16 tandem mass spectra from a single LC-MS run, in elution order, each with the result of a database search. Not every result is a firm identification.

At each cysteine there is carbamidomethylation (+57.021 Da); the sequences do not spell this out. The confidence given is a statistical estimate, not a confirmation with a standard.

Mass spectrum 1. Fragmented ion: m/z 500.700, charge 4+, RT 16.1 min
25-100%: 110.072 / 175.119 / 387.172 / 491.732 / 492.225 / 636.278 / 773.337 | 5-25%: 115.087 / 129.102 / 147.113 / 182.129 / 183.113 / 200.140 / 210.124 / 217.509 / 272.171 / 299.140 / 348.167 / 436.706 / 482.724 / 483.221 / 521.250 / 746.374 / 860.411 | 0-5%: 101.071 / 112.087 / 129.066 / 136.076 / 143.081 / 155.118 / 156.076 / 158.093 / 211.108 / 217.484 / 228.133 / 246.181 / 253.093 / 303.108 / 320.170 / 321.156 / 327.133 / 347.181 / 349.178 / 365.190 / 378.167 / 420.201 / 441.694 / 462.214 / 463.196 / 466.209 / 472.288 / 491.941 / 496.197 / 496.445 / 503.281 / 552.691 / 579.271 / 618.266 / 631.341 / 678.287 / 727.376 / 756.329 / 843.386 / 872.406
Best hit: QPHCCHGDEYHTESSR [0.60]
Explained peaks:
175.119  y1+
349.178  y3+
579.271  y5+
158.093  y1-NH3+
552.691  b9-NH3++
101.071  a1+
496.197  precursor-H2O++++
496.445  precursor-NH3++++
110.072  immonium H
112.087  immonium R-NH3
136.076  immonium Y

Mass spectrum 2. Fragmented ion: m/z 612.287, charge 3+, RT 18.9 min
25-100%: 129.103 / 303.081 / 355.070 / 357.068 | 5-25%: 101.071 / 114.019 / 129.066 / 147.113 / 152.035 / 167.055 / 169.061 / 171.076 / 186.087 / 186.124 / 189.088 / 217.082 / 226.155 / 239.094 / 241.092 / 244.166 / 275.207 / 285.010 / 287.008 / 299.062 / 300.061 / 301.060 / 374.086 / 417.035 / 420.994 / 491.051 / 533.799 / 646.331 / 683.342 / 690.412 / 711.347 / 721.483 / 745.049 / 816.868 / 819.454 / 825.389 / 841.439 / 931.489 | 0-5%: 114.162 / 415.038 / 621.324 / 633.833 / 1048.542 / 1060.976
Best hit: GQNDEENTQETSQVKK [0.90]
Explained peaks:
147.113  y1+
275.207  y2+
690.412  y6+
819.454  y7+
646.331  y11++
825.389  y14++
186.087  b2+
129.103  y1-H2O+
816.868  y14-NH3++
169.061  b2-NH3+
101.071  immonium Q

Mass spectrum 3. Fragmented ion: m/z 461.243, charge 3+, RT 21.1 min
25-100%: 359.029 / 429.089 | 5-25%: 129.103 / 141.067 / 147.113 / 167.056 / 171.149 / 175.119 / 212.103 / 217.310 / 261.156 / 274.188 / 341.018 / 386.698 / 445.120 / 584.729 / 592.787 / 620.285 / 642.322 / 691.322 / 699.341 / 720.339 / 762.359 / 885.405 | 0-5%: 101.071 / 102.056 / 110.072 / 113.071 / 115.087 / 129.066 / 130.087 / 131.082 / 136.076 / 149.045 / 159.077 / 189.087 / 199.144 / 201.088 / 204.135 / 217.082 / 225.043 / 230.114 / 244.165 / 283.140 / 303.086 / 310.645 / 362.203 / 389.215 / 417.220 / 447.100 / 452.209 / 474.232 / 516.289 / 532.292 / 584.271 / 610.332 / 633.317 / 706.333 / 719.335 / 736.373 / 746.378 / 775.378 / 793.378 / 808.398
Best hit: LFESGAIFQQNK [0.90]
Explained peaks:
147.113  y1+
131.082  y2++
389.215  y3+
261.156  b2+
129.103  y1-H2O+
130.087  y1-NH3+
362.203  a3+
101.071  immonium Q
102.056  immonium E
Probable second peptide in the scan: VVNGKGEGPASPDR/3 at m/z 461.57, with y1+ 175.119, b2+ 199.144, y4+ 474.232, y6+ 642.322, y7+ 699.341, y9+ 885.405

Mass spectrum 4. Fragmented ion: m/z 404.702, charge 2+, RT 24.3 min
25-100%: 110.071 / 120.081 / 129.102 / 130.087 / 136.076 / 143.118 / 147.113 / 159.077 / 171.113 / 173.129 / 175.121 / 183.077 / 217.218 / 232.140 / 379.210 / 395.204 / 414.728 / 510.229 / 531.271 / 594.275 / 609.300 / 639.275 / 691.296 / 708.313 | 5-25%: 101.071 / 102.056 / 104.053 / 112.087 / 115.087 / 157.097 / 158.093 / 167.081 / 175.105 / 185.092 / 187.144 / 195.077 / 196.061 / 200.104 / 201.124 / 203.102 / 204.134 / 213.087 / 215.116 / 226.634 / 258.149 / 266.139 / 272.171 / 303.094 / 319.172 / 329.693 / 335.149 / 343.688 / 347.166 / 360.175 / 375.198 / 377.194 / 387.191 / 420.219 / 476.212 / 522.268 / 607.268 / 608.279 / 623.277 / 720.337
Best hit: AQSFAER [0.95]
Explained peaks:
175.121  y1+
375.198  y3+
522.268  y4+
609.300  y5+
200.104  b2+
158.093  y1-NH3+
720.337  y6-NH3+
360.175  y6-H2O++
183.077  b2-NH3+
101.071  immonium Q
102.056  immonium E
112.087  immonium R-NH3
120.081  immonium F

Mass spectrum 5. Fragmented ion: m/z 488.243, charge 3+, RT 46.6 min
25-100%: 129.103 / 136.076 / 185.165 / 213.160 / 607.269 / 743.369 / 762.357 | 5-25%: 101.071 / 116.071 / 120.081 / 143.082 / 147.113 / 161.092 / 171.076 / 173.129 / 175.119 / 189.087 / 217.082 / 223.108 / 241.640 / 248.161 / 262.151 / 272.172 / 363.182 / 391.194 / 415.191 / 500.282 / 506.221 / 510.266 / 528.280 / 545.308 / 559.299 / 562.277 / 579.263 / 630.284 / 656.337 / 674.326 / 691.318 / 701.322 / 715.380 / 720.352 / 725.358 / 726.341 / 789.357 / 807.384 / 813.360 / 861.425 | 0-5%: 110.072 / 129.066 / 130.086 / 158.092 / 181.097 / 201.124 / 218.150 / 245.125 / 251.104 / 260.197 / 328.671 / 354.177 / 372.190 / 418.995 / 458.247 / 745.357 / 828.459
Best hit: EREIQSITDESR [0.99]
Explained peaks:
175.119  y1+
262.151  y2+
391.194  y3+
506.221  y4+
607.269  y5+
720.352  y6+
807.384  y7+
415.191  b3+
528.280  b4+
656.337  b5+
328.671  b5++
743.369  b6+
372.190  b6++
158.092  y1-NH3+
245.125  y2-NH3+
510.266  b4-H2O+
725.358  b6-H2O+
726.341  b6-NH3+
363.182  b6-H2O++
500.282  a4+
101.071  immonium Q

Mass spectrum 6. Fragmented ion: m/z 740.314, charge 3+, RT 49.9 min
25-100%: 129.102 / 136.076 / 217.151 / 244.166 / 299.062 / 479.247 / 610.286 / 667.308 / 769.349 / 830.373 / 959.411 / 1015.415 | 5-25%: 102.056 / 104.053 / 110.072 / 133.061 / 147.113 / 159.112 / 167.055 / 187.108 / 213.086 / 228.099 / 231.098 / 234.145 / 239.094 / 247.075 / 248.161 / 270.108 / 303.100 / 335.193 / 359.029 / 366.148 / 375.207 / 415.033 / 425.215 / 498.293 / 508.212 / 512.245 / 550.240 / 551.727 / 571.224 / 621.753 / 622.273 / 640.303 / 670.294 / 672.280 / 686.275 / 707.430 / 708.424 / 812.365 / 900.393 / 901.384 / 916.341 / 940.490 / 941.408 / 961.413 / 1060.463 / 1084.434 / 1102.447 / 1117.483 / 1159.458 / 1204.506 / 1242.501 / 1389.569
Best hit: VSTHSQEMDSGTEYGMGSSTK [0.99]
Explained peaks:
147.113  y1+
248.161  y2+
335.193  y3+
479.247  y5+
610.286  y6+
667.308  y7+
830.373  y8+
959.411  y9+
1060.463  y10+
1117.483  y11+
1204.506  y12+
187.108  b2+
425.215  b4+
512.245  b5+
640.303  b6+
769.349  b7+
900.393  b8+
1015.415  b9+
508.212  b9++
1102.447  b10+
551.727  b10++
1389.569  b13+
129.102  y1-H2O+
812.365  y8-H2O+
941.408  y9-H2O+
550.240  y11-H2O++
1084.434  b10-H2O+
1242.501  b12-H2O+
621.753  b12-H2O++
686.275  b13-H2O++
159.112  a2+
213.086  int. TE-H2O
231.098  int. TE
247.075  int. MD
102.056  immonium E
104.053  immonium M
110.072  immonium H
136.076  immonium Y

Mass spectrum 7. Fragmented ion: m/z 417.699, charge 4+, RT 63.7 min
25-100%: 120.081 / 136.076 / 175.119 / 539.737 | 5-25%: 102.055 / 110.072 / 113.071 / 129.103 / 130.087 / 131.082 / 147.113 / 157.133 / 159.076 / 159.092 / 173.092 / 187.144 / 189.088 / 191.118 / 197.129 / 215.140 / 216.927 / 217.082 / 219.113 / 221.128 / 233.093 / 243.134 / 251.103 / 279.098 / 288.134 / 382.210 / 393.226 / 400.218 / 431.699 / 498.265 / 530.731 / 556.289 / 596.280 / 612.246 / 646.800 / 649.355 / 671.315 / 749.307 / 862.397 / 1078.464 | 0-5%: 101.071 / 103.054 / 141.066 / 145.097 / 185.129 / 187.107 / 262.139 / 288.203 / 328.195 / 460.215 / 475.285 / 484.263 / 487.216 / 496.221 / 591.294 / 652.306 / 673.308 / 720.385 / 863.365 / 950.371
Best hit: GSVTANM(+15.99)LCAGLESGGK [0.60]
Explained peaks:
147.113  y1+
131.082  y3++
1078.464  b11+
129.103  y1-H2O+
130.087  y1-NH3+
187.107  y2-NH3+
102.055  immonium E

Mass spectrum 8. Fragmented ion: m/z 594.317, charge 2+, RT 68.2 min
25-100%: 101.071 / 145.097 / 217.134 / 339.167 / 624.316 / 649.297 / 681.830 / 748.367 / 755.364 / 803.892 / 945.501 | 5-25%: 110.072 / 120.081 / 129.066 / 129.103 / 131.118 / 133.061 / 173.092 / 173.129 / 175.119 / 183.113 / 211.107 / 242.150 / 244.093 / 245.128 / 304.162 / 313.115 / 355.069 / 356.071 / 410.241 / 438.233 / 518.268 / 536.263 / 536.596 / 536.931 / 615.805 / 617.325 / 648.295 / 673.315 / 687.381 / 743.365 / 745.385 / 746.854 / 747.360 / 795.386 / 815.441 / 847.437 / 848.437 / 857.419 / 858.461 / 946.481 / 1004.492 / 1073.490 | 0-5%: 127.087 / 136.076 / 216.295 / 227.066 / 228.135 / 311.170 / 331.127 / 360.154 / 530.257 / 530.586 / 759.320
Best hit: LQMQGEAALAR [0.90]
Explained peaks:
175.119  y1+
687.381  y7+
815.441  y8+
946.481  y9+
242.150  b2+
101.071  immonium Q
Probable second peptide in the scan: DQSLQEELAR/2 at m/z 594.80, with b2+ 244.093, b3+ 331.127, y5+ 617.325, y6+ 745.385, y8+ 945.501

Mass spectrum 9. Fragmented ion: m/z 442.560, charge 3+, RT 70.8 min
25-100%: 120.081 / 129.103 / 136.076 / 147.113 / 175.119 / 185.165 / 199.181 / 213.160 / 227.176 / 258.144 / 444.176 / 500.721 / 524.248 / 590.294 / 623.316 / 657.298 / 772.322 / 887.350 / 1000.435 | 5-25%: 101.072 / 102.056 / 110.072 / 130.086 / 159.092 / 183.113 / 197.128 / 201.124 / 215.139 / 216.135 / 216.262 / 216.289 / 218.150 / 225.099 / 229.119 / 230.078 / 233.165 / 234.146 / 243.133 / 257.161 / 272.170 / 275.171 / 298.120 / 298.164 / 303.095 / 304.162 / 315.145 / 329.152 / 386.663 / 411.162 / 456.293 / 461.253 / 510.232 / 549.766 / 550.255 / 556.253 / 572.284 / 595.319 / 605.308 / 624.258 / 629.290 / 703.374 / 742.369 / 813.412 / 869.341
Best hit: IVLLM(+15.99)DFDSEK [0.85]
Explained peaks:
147.113  y1+
887.350  y7+
444.176  y7++
1000.435  y8+
500.721  y8++
213.160  b2+
129.103  y1-H2O+
130.086  y1-NH3+
258.144  y2-H2O+
869.341  y7-H2O+
185.165  a2+
102.056  immonium E
120.081  immonium F

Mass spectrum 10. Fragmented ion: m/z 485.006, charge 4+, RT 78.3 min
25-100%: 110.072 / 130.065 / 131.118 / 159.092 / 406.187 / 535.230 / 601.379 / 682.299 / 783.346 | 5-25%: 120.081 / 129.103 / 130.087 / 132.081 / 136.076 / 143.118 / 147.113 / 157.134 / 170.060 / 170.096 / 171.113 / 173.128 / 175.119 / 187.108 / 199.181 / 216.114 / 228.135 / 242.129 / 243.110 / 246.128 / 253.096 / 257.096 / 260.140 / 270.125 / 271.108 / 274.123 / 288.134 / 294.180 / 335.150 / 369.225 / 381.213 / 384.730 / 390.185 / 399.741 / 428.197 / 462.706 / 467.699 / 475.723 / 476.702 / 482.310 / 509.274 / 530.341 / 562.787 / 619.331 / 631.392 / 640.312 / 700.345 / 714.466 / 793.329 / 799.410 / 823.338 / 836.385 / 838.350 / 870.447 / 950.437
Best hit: LCPTHADSLNNLANIKR [0.90]
Explained peaks:
175.119  y1+
530.341  y4+
601.379  y5+
714.466  y6+
274.123  b2+
246.128  a2+
110.072  immonium H
Probable second peptide in the scan: WTFEACR/2 at m/z 485.22, with b2+ 288.134, y2+ 335.150, y3+ 406.187, y4+ 535.230, y5+ 682.299, y6+ 783.346

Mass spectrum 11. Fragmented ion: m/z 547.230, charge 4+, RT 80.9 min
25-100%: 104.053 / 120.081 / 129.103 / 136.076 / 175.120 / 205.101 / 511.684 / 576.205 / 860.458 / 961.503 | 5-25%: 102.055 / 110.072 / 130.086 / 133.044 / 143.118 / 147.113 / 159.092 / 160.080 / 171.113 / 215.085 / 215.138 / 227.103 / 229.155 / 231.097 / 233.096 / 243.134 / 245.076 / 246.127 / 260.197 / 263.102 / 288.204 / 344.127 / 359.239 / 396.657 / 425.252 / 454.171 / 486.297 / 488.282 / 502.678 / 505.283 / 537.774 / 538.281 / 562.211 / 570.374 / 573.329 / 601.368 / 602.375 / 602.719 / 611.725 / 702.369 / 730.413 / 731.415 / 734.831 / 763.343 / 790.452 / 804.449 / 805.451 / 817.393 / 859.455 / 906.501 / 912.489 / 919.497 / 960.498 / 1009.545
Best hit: HSWHDEDDEAFDESPELK [0.99]
Explained peaks:
147.113  y1+
260.197  y2+
486.297  y4+
573.329  y5+
702.369  y6+
817.393  y7+
396.657  b6++
454.171  b7++
511.684  b8++
576.205  b9++
611.725  b10++
129.103  y1-H2O+
130.086  y1-NH3+
502.678  b8-H2O++
602.719  b10-H2O++
102.055  immonium E
110.072  immonium H
120.081  immonium F
159.092  immonium W

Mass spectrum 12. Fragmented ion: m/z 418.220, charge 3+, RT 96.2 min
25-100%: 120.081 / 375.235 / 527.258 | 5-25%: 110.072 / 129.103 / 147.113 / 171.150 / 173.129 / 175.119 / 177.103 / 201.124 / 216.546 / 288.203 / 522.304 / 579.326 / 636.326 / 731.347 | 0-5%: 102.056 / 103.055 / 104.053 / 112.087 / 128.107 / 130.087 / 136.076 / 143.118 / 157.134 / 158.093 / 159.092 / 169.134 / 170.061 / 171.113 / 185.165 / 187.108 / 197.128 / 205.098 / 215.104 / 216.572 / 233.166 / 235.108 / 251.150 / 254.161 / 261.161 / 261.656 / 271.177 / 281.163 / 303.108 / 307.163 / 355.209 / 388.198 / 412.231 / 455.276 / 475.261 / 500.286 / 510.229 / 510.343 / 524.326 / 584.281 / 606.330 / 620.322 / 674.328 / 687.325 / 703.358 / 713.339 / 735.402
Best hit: RPTGDFGFSLR [0.99]
Explained peaks:
175.119  y1+
288.203  y2+
375.235  y3+
522.304  y4+
261.656  y4++
579.326  y5+
254.161  b2+
355.209  b3+
412.231  b4+
527.258  b5+
674.328  b6+
731.347  b7+
158.093  y1-NH3+
271.177  y2-NH3+
281.163  y5-H2O++
510.229  b5-NH3+
713.339  b7-H2O+
703.358  a7+
173.129  int. SL-CO
177.103  int. FG-CO
201.124  int. SL
205.098  int. FG
235.108  int. FS
112.087  immonium R-NH3
120.081  immonium F

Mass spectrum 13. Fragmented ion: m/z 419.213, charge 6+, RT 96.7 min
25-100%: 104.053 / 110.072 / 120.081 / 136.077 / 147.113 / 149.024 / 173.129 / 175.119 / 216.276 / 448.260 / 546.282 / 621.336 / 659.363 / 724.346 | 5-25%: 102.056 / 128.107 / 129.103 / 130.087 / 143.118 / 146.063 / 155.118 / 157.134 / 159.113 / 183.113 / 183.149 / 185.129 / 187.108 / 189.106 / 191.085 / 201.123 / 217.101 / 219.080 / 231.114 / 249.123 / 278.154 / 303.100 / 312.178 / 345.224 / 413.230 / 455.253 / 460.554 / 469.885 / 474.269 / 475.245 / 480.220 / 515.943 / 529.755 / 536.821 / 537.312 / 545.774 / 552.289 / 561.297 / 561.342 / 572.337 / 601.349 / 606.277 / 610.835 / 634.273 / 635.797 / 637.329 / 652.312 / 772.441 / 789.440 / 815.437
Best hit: MSIASSHGGHPLDVPDHIIAYHR [0.99]
Explained peaks:
175.119  y1+
312.178  y2+
475.245  y3+
546.282  y4+
659.363  y5+
772.441  y6+
455.253  y7++
561.297  y9++
610.835  y10++
515.943  y13+++
219.080  b2+
552.289  y9-H2O++
191.085  a2+
104.053  immonium M
110.072  immonium H
136.077  immonium Y

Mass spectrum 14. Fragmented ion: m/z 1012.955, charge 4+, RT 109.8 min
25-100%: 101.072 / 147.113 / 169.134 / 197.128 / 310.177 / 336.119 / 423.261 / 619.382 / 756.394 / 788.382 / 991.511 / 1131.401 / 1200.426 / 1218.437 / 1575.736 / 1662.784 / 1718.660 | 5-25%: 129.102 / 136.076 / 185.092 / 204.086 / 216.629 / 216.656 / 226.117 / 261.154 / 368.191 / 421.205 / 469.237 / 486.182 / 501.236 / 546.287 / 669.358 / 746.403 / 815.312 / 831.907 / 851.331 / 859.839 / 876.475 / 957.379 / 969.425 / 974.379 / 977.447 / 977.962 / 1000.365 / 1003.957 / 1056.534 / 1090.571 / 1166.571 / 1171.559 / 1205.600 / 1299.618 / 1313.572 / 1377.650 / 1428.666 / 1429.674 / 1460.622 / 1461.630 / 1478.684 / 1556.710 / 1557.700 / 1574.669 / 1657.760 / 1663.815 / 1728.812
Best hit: ICDGHGCEAMSPSSSAAPVSSGLQSPTGDDVDEQPVIYK [0.90]
Explained peaks:
147.113  y1+
310.177  y2+
423.261  y3+
619.382  y5+
876.475  y7+
991.511  y8+
1090.571  y9+
1205.600  y10+
1377.650  y12+
1478.684  y13+
1575.736  y14+
788.382  y14++
1662.784  y15+
831.907  y15++
1000.365  b9+
1131.401  b10+
1218.437  b11+
1718.660  b17+
859.839  b17++
129.102  y1-H2O+
1200.426  b11-H2O+
815.312  b16-H2O++
169.134  int. PV-CO
185.092  int. SP
197.128  int. PV
226.117  int. QP
486.182  int. PTGDD
101.072  immonium Q
136.076  immonium Y

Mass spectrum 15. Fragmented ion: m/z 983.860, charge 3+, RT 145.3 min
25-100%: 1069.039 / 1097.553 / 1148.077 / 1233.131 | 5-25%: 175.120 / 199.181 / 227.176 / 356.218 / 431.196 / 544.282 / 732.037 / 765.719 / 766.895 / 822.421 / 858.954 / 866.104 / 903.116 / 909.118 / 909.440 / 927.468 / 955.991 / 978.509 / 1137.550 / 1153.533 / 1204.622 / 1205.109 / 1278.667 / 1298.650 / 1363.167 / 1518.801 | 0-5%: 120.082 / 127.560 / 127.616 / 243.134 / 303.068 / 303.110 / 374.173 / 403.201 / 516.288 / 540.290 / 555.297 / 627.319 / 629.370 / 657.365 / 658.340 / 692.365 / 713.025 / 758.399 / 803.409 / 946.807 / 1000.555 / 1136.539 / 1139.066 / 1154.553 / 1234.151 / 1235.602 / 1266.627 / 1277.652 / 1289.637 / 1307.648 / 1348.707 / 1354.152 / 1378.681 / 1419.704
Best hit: QKHPDKDLEQLVGIANYYALLHQQK [0.90]
Explained peaks:
540.290  y4+
1000.555  y8+
1277.652  y10+
1348.707  y11+
1518.801  y13+
1278.667  y22++
658.340  b11-NH3++
Probable second peptide in the scan: ILEMGITGPEGHALSRPEELEAEAVFR/3 at m/z 984.50, with y1+ 175.120, b2+ 227.176, b3+ 356.218, b5+ 544.282, b6+ 657.365, y6+ 692.365, b12+ 1235.602, y11+ 1289.637

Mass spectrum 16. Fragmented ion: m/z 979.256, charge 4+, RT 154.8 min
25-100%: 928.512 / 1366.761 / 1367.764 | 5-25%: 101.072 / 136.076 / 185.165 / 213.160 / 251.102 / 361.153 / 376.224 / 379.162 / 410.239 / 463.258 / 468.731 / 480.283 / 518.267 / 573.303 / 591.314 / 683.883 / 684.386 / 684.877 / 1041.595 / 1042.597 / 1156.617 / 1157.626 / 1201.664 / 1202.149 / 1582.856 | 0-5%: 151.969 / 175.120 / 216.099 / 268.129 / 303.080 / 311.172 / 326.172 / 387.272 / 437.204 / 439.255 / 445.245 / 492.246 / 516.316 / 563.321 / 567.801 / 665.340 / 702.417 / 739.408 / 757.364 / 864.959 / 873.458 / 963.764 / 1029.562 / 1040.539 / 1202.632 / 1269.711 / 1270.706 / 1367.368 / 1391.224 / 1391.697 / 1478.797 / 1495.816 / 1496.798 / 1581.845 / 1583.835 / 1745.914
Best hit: DGRDHIIEVVGSSM(+15.99)PLIGDHQDEDKQLIVELVVNK [0.60]
Explained peaks:
1201.664  y21++
1157.626  y31+++
468.731  b8++
518.267  b9++
567.801  b10++
684.386  y6-NH3+
101.072  immonium Q
Probable second peptide in the scan: LVYSQPLDLPESVEVIR/2 at m/z 979.04, with y1+ 175.120, b2+ 213.160, b3+ 376.224, y3+ 387.272, b4+ 463.258, y4+ 516.316, b5+ 591.314, y6+ 702.417, y8+ 928.512, b9+ 1029.562, y9+ 1041.595, y11+ 1269.711, y12+ 1366.761, y14+ 1581.845

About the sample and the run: Origin (species): Homo sapiens. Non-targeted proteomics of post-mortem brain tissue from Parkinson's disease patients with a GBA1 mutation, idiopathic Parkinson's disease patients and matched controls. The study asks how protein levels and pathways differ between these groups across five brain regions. Proteolysis was carried out with trypsin. Fragmentation: HCD; instrument: Q Exactive HF.